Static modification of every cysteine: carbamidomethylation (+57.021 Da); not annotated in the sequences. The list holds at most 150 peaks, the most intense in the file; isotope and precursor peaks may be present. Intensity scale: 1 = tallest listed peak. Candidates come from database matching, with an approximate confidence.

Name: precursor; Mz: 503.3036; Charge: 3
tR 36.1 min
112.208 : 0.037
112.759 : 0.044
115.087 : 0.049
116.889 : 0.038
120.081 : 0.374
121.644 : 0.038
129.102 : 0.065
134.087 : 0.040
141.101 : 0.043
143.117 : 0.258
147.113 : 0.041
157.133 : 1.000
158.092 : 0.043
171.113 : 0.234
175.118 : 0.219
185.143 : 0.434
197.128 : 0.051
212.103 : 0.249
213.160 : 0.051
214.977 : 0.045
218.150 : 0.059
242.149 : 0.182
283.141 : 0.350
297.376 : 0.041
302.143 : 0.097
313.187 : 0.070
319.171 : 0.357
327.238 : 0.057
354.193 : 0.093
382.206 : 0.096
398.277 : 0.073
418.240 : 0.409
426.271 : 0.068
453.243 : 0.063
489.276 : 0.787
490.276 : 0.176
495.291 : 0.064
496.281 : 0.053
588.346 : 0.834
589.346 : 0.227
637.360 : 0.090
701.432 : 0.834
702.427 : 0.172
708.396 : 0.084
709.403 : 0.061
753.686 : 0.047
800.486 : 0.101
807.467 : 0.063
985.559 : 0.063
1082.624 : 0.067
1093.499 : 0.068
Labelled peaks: 175.118 y1 +R, 319.171 y3 +GS, 418.240 y4 +V, 489.276 y5 +A, 588.346 y6 +V, 701.432 y7 +I, 800.486 y8 +V, 985.559 y10 +NA, 1082.624 y11 +P, 242.149 b3 +AIG, 426.271 b5 +LA, 637.360 b7 +PN, 708.396 b8 +A, 807.467 b9 +V, 158.092 y1-NH3, 302.143 y3-NH3, 157.133 a2, 398.277 a5, 143.117 internal IG-CO, 171.113 internal IG, 212.103 internal PN, 213.160 internal VI, 283.141 internal APN, 382.206 internal PNAV, 495.291 internal PNAVI, 490.276 y5 iso1, 589.346 y6 iso1, 709.403 b8 iso1
Interpretation: AIGLAPNAVIVAVGSR
Assignment confidence: firm, 99%
PTMs: none
Precursor error: +0.5 ppm
Explained intensity: 78%
Cleavages seen: 11 of 15
Precursor neutral mass: 1506.889 Da
Order not shown by the fragments: A1-G3, L4-A5, G14-S15

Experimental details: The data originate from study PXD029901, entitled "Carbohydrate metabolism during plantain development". Sample species: Musa AAB Group. Lyophilized fruit pulp; phenol extraction with ammonium acetate precipitation; 20 µg protein trypsin digested, C18 spin column cleanup; Ultimate 3000 UPLC with Q Exactive Orbitrap; label-free quantification in Progenesis with Mascot search. The sample: material: fruit pulp; extract: phenol extraction, ammonium acetate precipitation, tryptic digest. Digestion of the proteins employed trypsin. Mass spectrometer: Q Exactive.